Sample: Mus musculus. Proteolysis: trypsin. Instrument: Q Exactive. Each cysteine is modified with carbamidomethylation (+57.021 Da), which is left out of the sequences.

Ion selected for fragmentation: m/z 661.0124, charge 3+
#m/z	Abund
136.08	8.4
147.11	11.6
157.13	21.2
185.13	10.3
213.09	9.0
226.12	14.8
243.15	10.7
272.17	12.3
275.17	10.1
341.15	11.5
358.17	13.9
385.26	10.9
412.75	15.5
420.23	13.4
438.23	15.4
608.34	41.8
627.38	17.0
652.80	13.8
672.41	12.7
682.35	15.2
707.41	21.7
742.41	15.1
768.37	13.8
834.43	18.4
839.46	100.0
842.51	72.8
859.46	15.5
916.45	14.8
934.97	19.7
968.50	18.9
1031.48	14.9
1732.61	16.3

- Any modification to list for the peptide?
  No, none.

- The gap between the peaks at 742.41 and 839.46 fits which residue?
  The spacing of 97.05 matches proline (P), whose residue mass is 97.05.

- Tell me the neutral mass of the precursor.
  With 1.00728 as the proton mass, (m/z − 1.00728) × 3 = 1980.015 Da.

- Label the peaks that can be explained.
  y7	839.46
a2	157.13
y8	968.50
y14(2+)	834.43
y5	627.38
y6	742.41
y7(2+)	420.23
y2	272.17
y3	385.26
b2	185.13

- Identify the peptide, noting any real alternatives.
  {"IAETEQNKVEPDELLPR": 0.99}